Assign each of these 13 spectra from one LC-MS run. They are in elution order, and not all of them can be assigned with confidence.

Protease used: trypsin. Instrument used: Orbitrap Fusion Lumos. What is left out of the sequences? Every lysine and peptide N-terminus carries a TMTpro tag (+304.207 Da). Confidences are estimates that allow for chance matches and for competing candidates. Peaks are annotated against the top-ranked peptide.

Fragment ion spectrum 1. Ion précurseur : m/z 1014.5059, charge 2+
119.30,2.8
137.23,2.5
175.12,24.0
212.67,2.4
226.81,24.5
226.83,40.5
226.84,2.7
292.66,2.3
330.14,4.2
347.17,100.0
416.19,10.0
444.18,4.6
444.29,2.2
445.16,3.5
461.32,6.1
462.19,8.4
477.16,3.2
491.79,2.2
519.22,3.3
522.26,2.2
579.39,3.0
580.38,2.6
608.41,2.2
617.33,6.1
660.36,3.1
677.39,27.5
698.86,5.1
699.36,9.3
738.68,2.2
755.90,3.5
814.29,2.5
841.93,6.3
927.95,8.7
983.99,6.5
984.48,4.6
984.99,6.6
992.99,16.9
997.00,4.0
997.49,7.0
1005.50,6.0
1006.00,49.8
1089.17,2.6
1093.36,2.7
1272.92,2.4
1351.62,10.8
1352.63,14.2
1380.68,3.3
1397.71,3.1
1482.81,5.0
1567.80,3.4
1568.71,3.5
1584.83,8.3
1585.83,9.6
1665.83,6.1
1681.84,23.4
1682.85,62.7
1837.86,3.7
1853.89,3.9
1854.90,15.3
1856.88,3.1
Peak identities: 175.12 (y1) | 330.14 (y3-NH3) | 347.17 (y3) | 444.18 (y4-H2O) | 445.16 (y4-NH3) | 461.32 (b1) | 462.19 (y4) | 519.22 (y5) | 617.33 (b9^2) | 660.36 (b3-NH3) | 677.39 (b3) | 698.86 (b10^2) | 1005.50 (p-H2O^2) | 1006.00 (p-NH3^2) | 1351.62 (y13) | 1352.63 (y13 M+1) | 1681.84 (b13) | 1853.89 (b15)
Ranking:
1. RTDAQNTAAYIGN[Deamidated]GDR | moderate, 75%

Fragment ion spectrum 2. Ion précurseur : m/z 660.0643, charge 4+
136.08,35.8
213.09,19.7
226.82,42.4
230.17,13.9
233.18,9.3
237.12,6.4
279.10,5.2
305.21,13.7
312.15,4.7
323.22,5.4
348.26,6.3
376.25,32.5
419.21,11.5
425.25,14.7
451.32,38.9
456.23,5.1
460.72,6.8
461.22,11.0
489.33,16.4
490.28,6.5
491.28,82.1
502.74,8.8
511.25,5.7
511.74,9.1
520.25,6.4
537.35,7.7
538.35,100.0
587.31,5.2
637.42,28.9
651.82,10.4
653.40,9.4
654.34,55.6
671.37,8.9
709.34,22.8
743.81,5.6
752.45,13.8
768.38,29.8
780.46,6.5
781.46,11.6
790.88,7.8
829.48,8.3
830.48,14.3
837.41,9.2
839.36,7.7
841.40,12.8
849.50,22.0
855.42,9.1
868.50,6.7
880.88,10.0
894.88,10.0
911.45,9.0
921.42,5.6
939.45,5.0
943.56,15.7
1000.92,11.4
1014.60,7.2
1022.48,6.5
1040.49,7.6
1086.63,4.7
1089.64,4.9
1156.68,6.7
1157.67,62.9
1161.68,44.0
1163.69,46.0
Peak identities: 136.08 (immonium Y) | 213.09 (PD internal) | 279.10 (DY internal) | 305.21 (tag ion) | 312.15 (PDV internal) | 348.26 (a1) | 376.25 (b1) | 425.25 (y5^2) | 451.32 (y1) | 491.28 (b2) | 538.35 (y2) | 637.42 (y3) | 651.82 (y9^2) | 654.34 (b3) | 709.34 (y10^2) | 752.45 (y4) | 768.38 (b4) | 790.88 (y11^2) | 837.41 (b5-H2O) | 841.40 (y12^2) | 849.50 (y5) | 855.42 (b5) | 939.45 (b6-NH3) | 1040.49 (b7-NH3)
Ranking:
1. ADYNSTTYDESSQPDVSK plus a sodium ion in place of a proton (+21.982 Da), site not determined | strong, 90%

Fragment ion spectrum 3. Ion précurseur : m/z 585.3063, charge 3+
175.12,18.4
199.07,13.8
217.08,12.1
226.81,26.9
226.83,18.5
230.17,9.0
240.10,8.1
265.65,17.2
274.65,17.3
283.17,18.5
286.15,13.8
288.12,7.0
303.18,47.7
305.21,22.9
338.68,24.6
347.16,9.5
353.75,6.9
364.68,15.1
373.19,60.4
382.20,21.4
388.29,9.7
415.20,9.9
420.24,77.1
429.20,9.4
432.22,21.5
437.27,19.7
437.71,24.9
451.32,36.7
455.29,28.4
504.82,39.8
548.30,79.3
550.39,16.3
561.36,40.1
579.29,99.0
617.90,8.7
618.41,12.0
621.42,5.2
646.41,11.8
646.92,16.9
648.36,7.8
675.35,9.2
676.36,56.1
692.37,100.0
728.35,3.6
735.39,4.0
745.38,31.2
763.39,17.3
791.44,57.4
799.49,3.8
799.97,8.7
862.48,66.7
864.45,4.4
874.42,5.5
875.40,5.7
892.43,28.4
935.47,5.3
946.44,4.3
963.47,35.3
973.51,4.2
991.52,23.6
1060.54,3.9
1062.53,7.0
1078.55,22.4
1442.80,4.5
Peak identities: 175.12 (y1) | 199.07 (SQ[Deamidated]-H2O internal) | 217.08 (SQ[Deamidated] internal) | 286.15 (y2-NH3) | 288.12 (SQ[Deamidated]A internal) | 303.18 (y2) | 305.21 (tag ion) | 420.24 (b1) | 432.22 (y3) | 548.30 (b2) | 579.29 (y4) | 648.36 (a3) | 675.35 (y5-NH3) | 676.36 (b3) | 692.37 (y5) | 735.39 (a4) | 745.38 (b4-H2O) | 763.39 (b4) | 791.44 (y6) | 862.48 (y7) | 874.42 (b5-H2O) | 875.40 (b5-NH3) | 892.43 (b5) | 935.47 (a6) | 946.44 (b6-NH3) | 963.47 (b6) | 973.51 (y8-H2O) | 991.52 (y8) | 1060.54 (y9-H2O) | 1062.53 (b7) | 1078.55 (y9)
Ranking:
1. DQQSQ[Deamidated]AVLFEQR | very strong, 99%
Mods: deamidation on Q5; Monoisotopic mass: 1752.8967 Da; Intensity explained: 62%; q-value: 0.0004

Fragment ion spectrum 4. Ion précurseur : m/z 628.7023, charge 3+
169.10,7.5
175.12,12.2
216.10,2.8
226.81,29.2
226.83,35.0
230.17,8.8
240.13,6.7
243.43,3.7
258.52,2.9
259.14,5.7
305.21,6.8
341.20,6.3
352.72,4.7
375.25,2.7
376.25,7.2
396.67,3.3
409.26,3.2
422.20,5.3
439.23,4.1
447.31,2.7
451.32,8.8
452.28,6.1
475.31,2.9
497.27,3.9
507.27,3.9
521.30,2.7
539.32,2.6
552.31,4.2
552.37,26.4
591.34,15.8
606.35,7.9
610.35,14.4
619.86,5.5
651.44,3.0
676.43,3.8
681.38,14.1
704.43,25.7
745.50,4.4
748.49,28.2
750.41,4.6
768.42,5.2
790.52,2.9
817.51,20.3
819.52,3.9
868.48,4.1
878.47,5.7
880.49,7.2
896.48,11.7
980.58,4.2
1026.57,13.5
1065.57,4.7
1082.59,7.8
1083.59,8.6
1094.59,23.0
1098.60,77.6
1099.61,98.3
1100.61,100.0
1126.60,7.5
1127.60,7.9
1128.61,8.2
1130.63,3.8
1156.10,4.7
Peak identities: 305.21 (tag ion) | 451.32 (y1) | 452.28 (b1) | 521.30 (b2-H2O) | 539.32 (b2) | 552.37 (y2) | 610.35 (b3) | 651.44 (y3) | 681.38 (b4) | 748.49 (y4) | 750.41 (b5-H2O) | 768.42 (b5) | 819.52 (y5) | 868.48 (a6) | 878.47 (b6-H2O) | 896.48 (b6)
Ranking:
1. FSAASQPAAPVTK as its M+1 isotope | very strong, 99%
Mods: only the fixed ones; Monoisotopic mass: 1882.0809 Da; Intensity explained: 19%; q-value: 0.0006

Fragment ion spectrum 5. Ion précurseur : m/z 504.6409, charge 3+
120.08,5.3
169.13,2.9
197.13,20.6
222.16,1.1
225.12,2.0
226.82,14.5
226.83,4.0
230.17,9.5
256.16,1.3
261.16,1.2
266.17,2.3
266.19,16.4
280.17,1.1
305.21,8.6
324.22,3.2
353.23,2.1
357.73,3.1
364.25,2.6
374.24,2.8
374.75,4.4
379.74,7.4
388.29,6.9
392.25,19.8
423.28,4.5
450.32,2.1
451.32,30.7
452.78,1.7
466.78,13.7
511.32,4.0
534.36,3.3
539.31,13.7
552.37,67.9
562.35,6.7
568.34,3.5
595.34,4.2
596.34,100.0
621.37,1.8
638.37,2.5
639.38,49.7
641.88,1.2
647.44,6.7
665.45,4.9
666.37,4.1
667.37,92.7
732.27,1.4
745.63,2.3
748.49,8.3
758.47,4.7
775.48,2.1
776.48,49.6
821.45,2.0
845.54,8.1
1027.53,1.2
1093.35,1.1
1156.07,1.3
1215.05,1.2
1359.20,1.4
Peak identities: no ion series assigned
Ranking: unknown

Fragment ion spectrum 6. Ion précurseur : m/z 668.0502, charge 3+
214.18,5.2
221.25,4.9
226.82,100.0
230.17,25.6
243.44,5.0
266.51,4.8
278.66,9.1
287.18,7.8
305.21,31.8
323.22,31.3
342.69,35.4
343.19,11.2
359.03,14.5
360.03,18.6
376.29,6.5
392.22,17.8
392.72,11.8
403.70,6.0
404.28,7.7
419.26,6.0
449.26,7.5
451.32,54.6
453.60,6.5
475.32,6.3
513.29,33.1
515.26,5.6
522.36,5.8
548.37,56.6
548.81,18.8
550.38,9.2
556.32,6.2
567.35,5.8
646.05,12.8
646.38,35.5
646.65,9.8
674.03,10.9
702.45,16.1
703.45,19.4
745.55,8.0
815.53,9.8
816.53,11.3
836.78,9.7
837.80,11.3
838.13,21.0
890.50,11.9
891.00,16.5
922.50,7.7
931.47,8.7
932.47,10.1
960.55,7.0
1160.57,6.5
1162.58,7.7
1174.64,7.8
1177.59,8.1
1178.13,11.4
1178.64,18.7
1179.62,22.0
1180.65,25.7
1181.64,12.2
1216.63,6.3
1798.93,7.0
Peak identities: 278.66 (b2^2) | 305.21 (tag ion) | 342.69 (b3^2) | 392.22 (b4^2) | 419.26 (b1) | 451.32 (y1) | 513.29 (b6^2) | 548.37 (y2) | 548.81 (b7^2) | 556.32 (b2) | 960.55 (y6-NH3)
Ranking:
1. NHQVLQ[Deamidated]AMNLPK | weak, 55%
2. NHQ[Deamidated]VLQAMNLPK | very weak, 25%

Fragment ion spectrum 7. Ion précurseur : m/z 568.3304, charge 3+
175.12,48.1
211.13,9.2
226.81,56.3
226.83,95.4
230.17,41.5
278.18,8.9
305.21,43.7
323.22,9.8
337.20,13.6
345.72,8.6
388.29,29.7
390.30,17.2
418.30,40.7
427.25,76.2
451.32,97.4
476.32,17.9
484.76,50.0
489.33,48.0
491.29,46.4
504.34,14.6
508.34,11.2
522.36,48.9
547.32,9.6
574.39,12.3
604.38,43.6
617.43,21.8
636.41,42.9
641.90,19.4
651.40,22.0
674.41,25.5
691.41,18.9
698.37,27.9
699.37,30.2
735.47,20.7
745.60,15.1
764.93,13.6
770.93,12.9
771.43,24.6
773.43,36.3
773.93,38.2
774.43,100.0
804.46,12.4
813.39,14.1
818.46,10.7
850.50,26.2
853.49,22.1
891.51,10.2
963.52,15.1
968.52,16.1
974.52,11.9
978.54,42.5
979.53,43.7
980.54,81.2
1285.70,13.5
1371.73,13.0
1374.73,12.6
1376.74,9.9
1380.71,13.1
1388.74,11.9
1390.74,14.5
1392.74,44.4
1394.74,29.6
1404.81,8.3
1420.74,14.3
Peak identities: 175.12 (y1) | 305.21 (tag ion) | 390.30 (a1) | 418.30 (b1) | 427.25 (y4^2) | 484.76 (y5^2) | 489.33 (b2) | 636.41 (b3) | 641.90 (b6^2) | 735.47 (b4) | 764.93 (b8^2) | 850.50 (b5) | 853.49 (y4) | 968.52 (y5) | 1285.70 (y8)
Ranking:
1. IAFVN[Deamidated]KMDR | very strong, 99%
Mods: deamidation on N5; Monoisotopic mass: 1701.9733 Da; Intensity explained: 27%; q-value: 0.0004

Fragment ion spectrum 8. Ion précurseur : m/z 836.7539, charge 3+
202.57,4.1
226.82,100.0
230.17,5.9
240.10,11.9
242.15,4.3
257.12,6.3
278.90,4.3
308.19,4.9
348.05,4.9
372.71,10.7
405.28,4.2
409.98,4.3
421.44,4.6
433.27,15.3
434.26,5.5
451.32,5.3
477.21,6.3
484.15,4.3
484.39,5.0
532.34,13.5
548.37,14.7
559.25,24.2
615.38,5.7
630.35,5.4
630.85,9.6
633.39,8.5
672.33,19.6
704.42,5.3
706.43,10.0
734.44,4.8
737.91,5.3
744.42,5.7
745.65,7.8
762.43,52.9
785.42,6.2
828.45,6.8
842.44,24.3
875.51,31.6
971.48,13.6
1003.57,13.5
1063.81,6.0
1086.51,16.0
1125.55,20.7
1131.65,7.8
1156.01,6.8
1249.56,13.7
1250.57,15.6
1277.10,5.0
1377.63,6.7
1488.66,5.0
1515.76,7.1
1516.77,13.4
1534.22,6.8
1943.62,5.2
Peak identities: 242.15 (IQ internal) | 257.12 (QQ internal) | 405.28 (a1) | 433.27 (b1) | 532.34 (b2) | 559.25 (y5) | 615.38 (b3-H2O) | 633.39 (b3) | 672.33 (y6) | 734.44 (a4) | 744.42 (b4-H2O) | 762.43 (b4) | 785.42 (y7) | 842.44 (y8) | 875.51 (b5) | 971.48 (y9) | 1003.57 (b6) | 1086.51 (y10) | 1131.65 (b7) | 1249.56 (y11) | 1250.57 (y11 M+1) | 1377.63 (y12) | 1488.66 (y13-NH3)
Ranking:
1. QVTEIQQQYDEGLITD[Dehydrated]GER | weak, 40%
2. QVTEIQQQYDEGLIT[Dehydrated]DGER | very weak, 30%
3. QVTEIQQQYDEGLITDGE[Dehydrated]R | very weak, 15%

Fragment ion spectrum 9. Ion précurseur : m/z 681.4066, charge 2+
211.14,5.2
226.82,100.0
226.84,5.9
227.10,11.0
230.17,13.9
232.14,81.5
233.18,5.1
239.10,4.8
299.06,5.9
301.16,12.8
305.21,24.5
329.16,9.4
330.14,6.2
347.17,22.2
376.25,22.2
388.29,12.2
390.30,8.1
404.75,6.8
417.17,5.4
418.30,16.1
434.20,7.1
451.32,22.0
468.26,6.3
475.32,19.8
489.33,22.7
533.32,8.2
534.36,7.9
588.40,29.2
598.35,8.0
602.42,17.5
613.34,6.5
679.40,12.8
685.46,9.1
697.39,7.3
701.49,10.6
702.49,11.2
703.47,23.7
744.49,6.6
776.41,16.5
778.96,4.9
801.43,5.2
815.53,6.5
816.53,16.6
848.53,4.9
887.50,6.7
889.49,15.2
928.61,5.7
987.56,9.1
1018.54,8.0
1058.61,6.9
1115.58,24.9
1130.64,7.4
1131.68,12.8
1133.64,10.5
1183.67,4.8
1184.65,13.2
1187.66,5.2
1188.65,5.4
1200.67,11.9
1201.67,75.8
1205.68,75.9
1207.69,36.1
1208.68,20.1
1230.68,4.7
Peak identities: 232.14 (y2) | 305.21 (tag ion) | 329.16 (y3-H2O) | 330.14 (y3-NH3) | 347.17 (y3) | 376.25 (b1) | 417.17 (y4-NH3) | 434.20 (y4) | 475.32 (b2) | 588.40 (b3) | 701.49 (b4) | 815.53 (b5) | 887.50 (y8) | 928.61 (b6)
Ranking:
1. AVLLNLSN[Deamidated]GR | very strong, 99%
Mods: deamidation on N8; Monoisotopic mass: 1360.7999 Da; Intensity explained: 25%; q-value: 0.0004

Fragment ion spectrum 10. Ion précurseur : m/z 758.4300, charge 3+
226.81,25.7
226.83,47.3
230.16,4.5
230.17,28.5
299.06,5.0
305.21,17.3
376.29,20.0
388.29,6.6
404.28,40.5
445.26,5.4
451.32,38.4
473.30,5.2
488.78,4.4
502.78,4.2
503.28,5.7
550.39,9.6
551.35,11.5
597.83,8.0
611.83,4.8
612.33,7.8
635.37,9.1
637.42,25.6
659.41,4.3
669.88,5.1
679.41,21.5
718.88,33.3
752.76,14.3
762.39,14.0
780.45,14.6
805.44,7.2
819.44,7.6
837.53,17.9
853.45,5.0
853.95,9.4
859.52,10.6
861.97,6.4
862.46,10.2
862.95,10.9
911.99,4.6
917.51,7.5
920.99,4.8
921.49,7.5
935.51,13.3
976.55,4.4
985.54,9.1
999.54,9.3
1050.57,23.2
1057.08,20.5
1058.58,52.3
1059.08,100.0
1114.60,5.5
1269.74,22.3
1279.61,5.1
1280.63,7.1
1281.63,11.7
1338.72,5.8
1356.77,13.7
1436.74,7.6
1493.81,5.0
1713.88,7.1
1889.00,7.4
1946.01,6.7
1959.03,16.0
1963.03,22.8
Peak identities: 305.21 (tag ion) | 376.29 (a1) | 404.28 (b1) | 451.32 (y1) | 502.78 (b6^2) | 550.39 (y2) | 551.35 (b2) | 635.37 (y9^2) | 637.42 (y3) | 669.88 (y10-H2O^2) | 679.41 (b3) | 718.88 (b10^2) | 752.76 (p-NH3^3) | 762.39 (b11^2) | 780.45 (b4) | 837.53 (y5) | 853.45 (b13-H2O^2) | 853.95 (b13-NH3^2) | 861.97 (y13^2) | 862.46 (b13^2) | 911.99 (b14^2) | 917.51 (b5) | 935.51 (y14^2) | 1269.74 (y9) | 1356.77 (y10) | 1436.74 (b10) | 1493.81 (y11)
Ranking:
1. VFQTHSPVVDSISVK + a sodium ion in place of a proton (+21.982 Da) (site open) | strong, 90%

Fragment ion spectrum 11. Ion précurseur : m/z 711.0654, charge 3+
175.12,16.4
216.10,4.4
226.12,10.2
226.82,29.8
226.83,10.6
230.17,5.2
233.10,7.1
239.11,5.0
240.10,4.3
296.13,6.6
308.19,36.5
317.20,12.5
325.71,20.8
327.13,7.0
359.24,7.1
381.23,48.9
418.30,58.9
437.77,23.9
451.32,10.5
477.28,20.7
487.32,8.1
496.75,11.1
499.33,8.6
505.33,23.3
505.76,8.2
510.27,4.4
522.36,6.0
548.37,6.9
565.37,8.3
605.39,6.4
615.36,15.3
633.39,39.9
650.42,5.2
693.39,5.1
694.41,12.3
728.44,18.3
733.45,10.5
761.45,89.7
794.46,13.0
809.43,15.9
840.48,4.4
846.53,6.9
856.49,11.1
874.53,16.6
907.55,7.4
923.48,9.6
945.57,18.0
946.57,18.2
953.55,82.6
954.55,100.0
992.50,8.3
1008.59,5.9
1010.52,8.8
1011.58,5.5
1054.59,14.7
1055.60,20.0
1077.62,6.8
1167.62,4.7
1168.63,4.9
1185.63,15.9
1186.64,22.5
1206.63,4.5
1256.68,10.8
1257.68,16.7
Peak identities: 175.12 (y1) | 216.10 (SQ internal) | 226.12 (PQ internal) | 233.10 (MT internal) | 359.24 (y3) | 418.30 (b1) | 477.28 (y8^2) | 487.32 (b2-H2O) | 505.33 (b2) | 605.39 (a3) | 615.36 (y5) | 633.39 (b3) | 728.44 (y6) | 733.45 (a4) | 761.45 (b4) | 846.53 (a5) | 856.49 (y7) | 874.53 (b5) | 945.57 (b6) | 946.57 (b6 M+1) | 953.55 (y8) | 954.55 (y8 M+1) | 1054.59 (y9) | 1055.60 (y9 M+1) | 1167.62 (y10-H2O) | 1168.63 (y10-H2O M+1) | 1185.63 (y10) | 1186.64 (y10 M+1) | 1256.68 (y11) | 1257.68 (b9-NH3)
Ranking:
1. LSQQLAMTPQLQQAIR as its M+1 isotope | strong, 85%
Mods: only the fixed ones; Monoisotopic mass: 2129.1951 Da; Intensity explained: 64%

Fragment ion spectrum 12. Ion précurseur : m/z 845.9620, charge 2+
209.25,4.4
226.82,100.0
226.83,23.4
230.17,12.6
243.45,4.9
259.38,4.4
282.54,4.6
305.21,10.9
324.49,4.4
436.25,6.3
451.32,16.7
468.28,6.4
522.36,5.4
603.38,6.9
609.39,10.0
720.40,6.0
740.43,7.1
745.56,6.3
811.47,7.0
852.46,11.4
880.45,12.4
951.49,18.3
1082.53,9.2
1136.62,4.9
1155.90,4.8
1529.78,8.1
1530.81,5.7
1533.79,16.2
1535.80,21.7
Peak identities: 305.21 (tag ion) | 451.32 (y1) | 468.28 (b1) | 522.36 (y2) | 609.39 (y3) | 740.43 (y4) | 811.47 (y5) | 852.46 (a5) | 880.45 (b5) | 951.49 (b6) | 1082.53 (b7)
Ranking:
1. YAD[Dehydrated]MLAMSAK | strong, 85%
Mods: dehydration on D3; Monoisotopic mass: 1689.9079 Da; Intensity explained: 32%; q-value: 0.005

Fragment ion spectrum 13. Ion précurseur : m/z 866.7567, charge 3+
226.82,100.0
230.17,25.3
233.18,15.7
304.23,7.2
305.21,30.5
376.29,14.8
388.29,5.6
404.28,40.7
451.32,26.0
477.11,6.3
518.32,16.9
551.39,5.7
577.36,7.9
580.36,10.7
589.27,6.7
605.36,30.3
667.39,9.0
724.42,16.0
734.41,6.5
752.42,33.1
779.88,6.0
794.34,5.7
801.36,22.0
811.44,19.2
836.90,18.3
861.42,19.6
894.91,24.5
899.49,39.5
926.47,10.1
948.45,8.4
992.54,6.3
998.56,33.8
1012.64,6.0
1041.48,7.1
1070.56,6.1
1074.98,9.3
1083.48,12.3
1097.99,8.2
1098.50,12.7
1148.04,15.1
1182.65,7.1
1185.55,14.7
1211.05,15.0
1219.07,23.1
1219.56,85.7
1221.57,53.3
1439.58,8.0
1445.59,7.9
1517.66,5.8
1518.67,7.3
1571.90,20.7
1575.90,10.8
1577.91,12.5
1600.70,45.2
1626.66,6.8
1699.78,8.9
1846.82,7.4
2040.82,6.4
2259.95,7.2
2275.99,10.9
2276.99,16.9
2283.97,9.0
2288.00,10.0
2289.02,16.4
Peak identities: 305.21 (tag ion) | 376.29 (a1) | 404.28 (b1) | 451.32 (y1) | 518.32 (b2) | 577.36 (a3) | 580.36 (y2) | 589.27 (y8^2) | 605.36 (b3) | 667.39 (y3) | 724.42 (y4) | 734.41 (b4-H2O) | 752.42 (b4) | 811.44 (y5) | 899.49 (b5) | 926.47 (y6) | 998.56 (b6) | 1097.99 (y16^2) | 1098.50 (y16^2 M+1) | 1600.70 (y11) | 1699.78 (y12) | 1846.82 (y13)
Ranking:
1. VNSFFVPYYNDDSGSEK with a sodium ion in place of a proton (+21.982 Da) (unlocalised) | strong, 90%